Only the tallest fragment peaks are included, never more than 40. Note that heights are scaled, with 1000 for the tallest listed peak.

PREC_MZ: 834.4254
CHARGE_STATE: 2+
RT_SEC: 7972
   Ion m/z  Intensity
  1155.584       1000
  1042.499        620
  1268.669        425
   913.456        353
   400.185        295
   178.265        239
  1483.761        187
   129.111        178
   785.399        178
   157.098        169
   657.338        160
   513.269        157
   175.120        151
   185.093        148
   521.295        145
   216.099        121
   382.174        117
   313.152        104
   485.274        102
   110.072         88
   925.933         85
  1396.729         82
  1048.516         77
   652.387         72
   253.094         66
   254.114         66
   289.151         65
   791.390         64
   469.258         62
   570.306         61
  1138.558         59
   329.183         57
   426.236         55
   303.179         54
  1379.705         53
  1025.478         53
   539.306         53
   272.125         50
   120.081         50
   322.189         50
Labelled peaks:
- y1+, 175.120
- y2+, 322.189
- y3+, 469.258
- y4+, 570.306
- y5+, 657.338
- y6+, 785.399
- y7+, 913.456
- y8+, 1042.499
- y9+, 1155.584
- y10+, 1268.669
- y11+, 1396.729
- y12+, 1483.761
- b2+, 185.093
- b3+, 272.125
- b4+, 400.185
- b5+, 513.269
- y8-NH3+, 1025.478
- y9-NH3+, 1138.558
- y11-NH3+, 1379.705
- b3-H2O+, 254.114
- b4-H2O+, 382.174
- a2+, 157.098
- a5+, 485.274
- internal-SQ, 216.099
- internal-PSQ, 313.152
- internal-SQI, 329.183
- internal-PSQI, 426.236
- Imm-F, 120.081
Proposed peptide: SPSQILEQQSTFFR
How sure: 0.99
Chemical formula: C74H114N20O24; Calculated monoisotopic mass: 1666.8315 Da; Precursor mass error: +2.9 ppm; Intensity explained: 81%; Neutral mass: 1666.836 Da; Residues the ladder does not order: S1-P2

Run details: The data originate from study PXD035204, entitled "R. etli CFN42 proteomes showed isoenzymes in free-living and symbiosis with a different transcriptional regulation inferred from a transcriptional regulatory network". The sample under study is from Rhizobium etli CFN 42. The sample: strain: CFN42; material: bacteroids from root nodules; setting: symbiosis with Phaseolus vulgaris; time: 18 days post-inoculation. Digest: trypsin. Note that the data were acquired on LTQ with HCD fragmentation.